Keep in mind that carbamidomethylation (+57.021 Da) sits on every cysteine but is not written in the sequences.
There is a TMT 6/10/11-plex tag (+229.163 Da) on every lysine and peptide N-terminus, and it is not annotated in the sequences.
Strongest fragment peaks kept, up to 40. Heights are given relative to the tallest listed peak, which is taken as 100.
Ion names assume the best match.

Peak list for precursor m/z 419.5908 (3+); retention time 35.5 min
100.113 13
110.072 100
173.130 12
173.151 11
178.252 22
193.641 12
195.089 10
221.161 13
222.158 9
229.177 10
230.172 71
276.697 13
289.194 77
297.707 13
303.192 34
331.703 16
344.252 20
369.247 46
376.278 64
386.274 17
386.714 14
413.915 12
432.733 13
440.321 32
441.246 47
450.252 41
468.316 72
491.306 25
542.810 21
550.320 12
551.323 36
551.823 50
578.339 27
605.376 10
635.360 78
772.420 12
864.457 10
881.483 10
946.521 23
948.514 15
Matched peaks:
376.278	y1 +K
491.306	y2 +D
578.339	y3 +S
635.360	y4 +G
772.420	y5 +H
386.714	y5^2
386.274	b1 +R
193.641	b1^2
881.483	b6
441.246	b6^2
468.316	b2-NH3
605.376	b3-NH3
303.192	b3-NH3^2
331.703	b4-NH3^2
864.457	b6-NH3
432.733	b6-NH3^2
413.915	precursor-NH3^3
195.089	int. HG
110.072	imm(H)
230.172	tag ion
Peptide: RVHGSDK - secure, 99%
Molecular formula: C48[13C]8H95N15[15N]2O15; Precursor mass error: +8.2 ppm; Cleavages seen: 6 of 6; From protein: Glycolate oxidase iron-sulfur subunit (Dhaf_4517, B8FWM0); Location: 135-141; Species: Desulfitobacterium hafniense; Order not shown by the fragments: none

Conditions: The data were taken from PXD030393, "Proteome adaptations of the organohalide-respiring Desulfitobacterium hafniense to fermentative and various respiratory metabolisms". Sample source (organism): Desulfitobacterium hafniense DCB-2. Sample conditions: strain: DCB-2; material: cells; extract: OFF-Gel peptide fraction; fraction: 12. Digestion enzyme: trypsin. MS2 spectra: HCD, acquired on Orbitrap Fusion Lumos.